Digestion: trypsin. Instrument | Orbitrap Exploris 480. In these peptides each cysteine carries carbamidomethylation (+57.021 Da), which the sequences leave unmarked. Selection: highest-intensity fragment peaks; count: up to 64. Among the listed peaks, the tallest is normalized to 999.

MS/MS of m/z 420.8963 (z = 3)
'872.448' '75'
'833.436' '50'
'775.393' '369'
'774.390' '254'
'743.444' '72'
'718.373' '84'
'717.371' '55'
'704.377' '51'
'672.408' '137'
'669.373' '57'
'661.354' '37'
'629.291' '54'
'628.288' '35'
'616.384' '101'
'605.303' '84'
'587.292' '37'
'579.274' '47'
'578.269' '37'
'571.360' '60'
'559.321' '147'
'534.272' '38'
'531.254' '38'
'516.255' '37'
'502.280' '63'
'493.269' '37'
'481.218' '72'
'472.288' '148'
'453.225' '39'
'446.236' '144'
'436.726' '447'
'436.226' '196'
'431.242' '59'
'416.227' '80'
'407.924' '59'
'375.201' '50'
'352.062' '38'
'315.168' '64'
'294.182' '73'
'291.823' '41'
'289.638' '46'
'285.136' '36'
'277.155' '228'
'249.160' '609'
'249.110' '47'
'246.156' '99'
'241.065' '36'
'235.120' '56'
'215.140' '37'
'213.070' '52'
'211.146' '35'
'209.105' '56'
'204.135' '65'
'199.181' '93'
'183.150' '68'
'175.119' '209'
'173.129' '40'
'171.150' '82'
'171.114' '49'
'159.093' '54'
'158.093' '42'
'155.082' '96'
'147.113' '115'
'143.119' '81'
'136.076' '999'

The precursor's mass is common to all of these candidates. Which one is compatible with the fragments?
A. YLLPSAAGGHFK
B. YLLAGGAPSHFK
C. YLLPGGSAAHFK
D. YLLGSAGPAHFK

C; YLLPGGSAAHFK. Tally of matched b and y ions: 6 for A, 5 for B, 8 for C and 6 for D.

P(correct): 99%
Fragment annotation:
136.076	immonium Y
147.113	y1+
249.160	a2+
277.155	b2+
294.182	y2+
431.242	y3+
436.226	y9++
502.280	y4+
717.371	y7+
774.390	y8+